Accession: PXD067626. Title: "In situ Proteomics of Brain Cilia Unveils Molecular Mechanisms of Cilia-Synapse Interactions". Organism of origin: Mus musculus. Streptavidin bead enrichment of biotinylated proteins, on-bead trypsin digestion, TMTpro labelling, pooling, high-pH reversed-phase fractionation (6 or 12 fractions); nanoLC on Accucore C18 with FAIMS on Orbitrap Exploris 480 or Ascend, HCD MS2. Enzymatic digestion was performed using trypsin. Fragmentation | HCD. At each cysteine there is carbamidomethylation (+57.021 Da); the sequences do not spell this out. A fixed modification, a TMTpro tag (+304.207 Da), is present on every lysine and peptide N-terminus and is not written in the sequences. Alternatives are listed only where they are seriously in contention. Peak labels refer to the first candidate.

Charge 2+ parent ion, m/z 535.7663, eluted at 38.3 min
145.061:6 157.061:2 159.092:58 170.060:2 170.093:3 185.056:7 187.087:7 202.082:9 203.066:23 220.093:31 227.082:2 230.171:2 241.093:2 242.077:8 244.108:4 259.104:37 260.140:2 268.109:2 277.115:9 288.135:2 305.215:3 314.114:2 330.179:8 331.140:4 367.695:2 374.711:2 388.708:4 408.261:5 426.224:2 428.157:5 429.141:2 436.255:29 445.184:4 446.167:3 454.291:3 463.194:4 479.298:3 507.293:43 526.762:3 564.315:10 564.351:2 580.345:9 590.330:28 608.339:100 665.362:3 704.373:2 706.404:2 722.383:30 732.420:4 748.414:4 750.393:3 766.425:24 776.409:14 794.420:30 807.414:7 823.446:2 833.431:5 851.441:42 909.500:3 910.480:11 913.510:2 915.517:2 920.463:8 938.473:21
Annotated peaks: y(2)+ +SN (220.093), y(3)+ +G (277.115), y(4)+ +W (463.194), b(1)+ +M (436.255), b(2)+ +A (507.293), b(3)+ +T (608.339), b(4)+ +W (794.420), b(5)+ +G (851.441), b(6)+ +S (938.473), y(2)-H2O+ (202.082), y(2)-NH3+ (203.066), y(3)-H2O+ (259.104), y(4)-H2O+ (445.184), y(4)-NH3+ (446.167), b(3)-H2O+ (590.330), b(4)-H2O+ (776.409), b(5)-H2O+ (833.431), b(6)-H2O+ (920.463), a(1)+ (408.261), a(2)+ (479.298), a(3)+ (580.345), a(4)+ (766.425), a(5)+ (823.446), a(6)+ (910.480), precursor-H2O++ (526.762), GS internal (145.061), WG internal (244.108), TW-CO internal (260.140), TW internal (288.135), WGS internal (331.140), Imm-W (159.092), intact tag (305.215)
Best candidate: MATWGSN (0.99)
PTMs: only the fixed ones; Elemental formula: C40[13C]7H72N10[15N]2O14S; Precursor mass error: -0.6 ppm; Intensity explained: 80%; Backbone bonds with an ion: 6 of 6; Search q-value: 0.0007; Organism: Mus musculus; Neutral mass: 1069.518 Da; Residues the ladder does not order: none